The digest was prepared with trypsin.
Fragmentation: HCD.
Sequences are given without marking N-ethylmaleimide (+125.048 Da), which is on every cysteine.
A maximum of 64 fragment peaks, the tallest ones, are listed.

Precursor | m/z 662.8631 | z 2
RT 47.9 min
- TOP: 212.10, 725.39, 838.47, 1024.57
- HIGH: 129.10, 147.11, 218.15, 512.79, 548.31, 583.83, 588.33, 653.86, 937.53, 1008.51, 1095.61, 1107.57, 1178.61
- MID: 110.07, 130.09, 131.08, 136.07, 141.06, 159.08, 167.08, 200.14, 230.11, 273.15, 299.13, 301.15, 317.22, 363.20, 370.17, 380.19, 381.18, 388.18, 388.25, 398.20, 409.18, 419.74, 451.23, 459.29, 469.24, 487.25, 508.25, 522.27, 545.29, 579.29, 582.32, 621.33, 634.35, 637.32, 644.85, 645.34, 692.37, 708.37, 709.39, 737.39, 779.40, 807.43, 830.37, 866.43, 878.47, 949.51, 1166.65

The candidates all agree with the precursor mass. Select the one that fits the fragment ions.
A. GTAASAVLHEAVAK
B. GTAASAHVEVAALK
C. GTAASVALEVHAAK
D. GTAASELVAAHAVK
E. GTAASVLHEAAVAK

(E)
The number of matched b and y ions is 19 for A, 13 for B, 18 for C, 15 for D and 28 for E.

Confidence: firm, 99%
Fragment annotation: 110.07: Imm-H; 129.10: y1-H2O; 130.09: y1-NH3; 131.08: a2; 141.06: b2-H2O; 147.11: y1; 159.08: b2; 200.14: y2-H2O; 212.10: b3-H2O; 218.15: y2; 230.11: b3; 273.15: a4; 301.15: b4; 317.22: y3; 363.20: y7^2; 370.17: b5-H2O; 380.19: LHE internal; 388.18: b5; 388.25: y4; 409.18: HEAA internal; 419.74: y8^2; 451.23: LHEA internal; 459.29: y5; 469.24: b10^2; 487.25: b6; 512.79: y10^2; 545.29: b12-H2O^2; 548.31: y11^2; 582.32: b7-H2O; 583.83: y12^2; 588.33: y6; 634.35: y13^2; 653.86: prec-H2O^2; 708.37: y7-NH3; 725.39: y7; 737.39: b8; 838.47: y8; 866.43: b9; 1008.51: b11; 1024.57: y10; 1095.61: y11; 1107.57: b12; 1166.65: y12; 1178.61: b13